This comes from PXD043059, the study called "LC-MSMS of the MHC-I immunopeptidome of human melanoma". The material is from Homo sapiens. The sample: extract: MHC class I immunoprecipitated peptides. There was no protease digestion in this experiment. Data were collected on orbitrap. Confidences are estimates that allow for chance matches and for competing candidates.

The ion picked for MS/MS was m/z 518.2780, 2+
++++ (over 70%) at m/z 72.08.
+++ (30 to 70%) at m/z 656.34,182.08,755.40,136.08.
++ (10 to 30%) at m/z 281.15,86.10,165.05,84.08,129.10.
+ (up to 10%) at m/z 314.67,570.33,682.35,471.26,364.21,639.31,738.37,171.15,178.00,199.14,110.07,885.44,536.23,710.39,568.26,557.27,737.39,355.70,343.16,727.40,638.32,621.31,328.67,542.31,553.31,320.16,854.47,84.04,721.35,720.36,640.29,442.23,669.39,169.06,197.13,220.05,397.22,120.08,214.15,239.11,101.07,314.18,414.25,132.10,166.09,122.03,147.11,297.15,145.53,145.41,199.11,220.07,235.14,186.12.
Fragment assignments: 72.08 is imm. V | 84.04 is imm. E-H2O | 84.08 is imm. K-NH3 | 101.07 is imm. Q | 136.08 is imm. Y | 169.06 is b2-NH3 | 171.15 is int(VV-CO) | 182.08 is y1 | 199.14 is int(VV) | 281.15 is y2 | 297.15 is b3-NH3 | 314.18 is b3 | 320.16 is b6-NH3++ | 328.67 is b6++ | 343.16 is int(ENV) | 471.26 is int(KENV) | 557.27 is b5 | 638.32 is b6-H2O | 639.31 is b6-NH3 | 656.34 is b6 | 727.40 is a7 | 737.39 is b7-H2O | 738.37 is b7-NH3 | 755.40 is b7 | 854.47 is b8
Peptide: GQKENVVVY (prob. 0.98)
Chemical formula: C46H74N12O15; Explained intensity: 70%; Cleavages seen: 5 of 8; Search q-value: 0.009; Protein's organism: Homo sapiens